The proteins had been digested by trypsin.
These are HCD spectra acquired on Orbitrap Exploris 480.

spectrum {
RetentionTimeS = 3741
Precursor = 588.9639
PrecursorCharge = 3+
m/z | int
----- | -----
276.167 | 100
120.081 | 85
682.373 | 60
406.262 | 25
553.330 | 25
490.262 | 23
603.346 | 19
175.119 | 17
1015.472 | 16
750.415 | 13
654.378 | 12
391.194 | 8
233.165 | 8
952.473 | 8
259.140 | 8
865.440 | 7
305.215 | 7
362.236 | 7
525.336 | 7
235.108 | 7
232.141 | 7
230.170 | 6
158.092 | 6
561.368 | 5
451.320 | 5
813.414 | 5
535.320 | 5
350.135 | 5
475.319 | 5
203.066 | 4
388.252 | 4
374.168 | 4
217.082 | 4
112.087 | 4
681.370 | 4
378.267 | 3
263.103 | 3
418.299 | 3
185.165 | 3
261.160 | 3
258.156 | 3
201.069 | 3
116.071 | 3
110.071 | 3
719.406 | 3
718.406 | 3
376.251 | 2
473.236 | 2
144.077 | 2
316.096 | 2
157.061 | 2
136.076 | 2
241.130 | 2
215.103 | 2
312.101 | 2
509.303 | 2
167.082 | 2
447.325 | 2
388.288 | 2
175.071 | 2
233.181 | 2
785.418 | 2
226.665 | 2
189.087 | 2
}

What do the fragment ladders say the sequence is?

The precursor, m/z 588.9639 with charge state 3+, has neutral mass 1763.870 Da.

y series | from C-terminus | start H2O + H+ (19.018):
y1 175.119: +156.101 = R
y2 276.167: +101.048 = T
y3 391.194: +115.027 = D
y4 490.262: +99.068 = V
y5 603.346: +113.084 = L/I
y6 750.415: +147.069 = F
y7 865.440: +115.025 = D
y8 952.473: +87.033 = S
The last y ion falls 812.40 short of MH+, which corresponds to a gap of unknown composition

For the b series, read from the N-terminus and start from a proton (1.007):
b1 406.262: +405.255 = T with the terminal +304.21
b2 553.330: +147.068 = F
b3 682.373: +129.043 = E
b4 813.414: +131.041 = M
b6 1015.472: +202.058 = tentatively A + M, or C + V, or D + S, order unknown

The peptide matched here is [TMTpro]-TFEMSDFIVDTR; its mass is calculated as 1763.872 Da. The masses do not tell L from I, so that choice is not read from the ladders.

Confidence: confident, 99%
Peak labels:
ion	m/z
y2	276.167
immonium F	120.081
b3	682.373
b1	406.262
b2	553.330
y4	490.262
y5	603.346
y1	175.119
b6	1015.472
y6	750.415
a3	654.378
y3	391.194
internal-FI-CO	233.165
y8	952.473
y2-NH3	259.140
y7	865.440
tag ion	305.215
a2	525.336
internal-DF-CO	235.108
y1-NH3	158.092
b4	813.414
b2-H2O	535.320
internal-SDF	350.135
internal-SD	203.066
y3-NH3	374.168
internal-DT	217.082
immonium R-NH3	112.087
a1	378.267
internal-DF	263.103
internal-FI	261.160
y2-H2O	258.156
y4-NH3	473.236
internal-VD	215.103
internal-SD-CO	175.071
a4	785.418
internal-DT-CO	189.087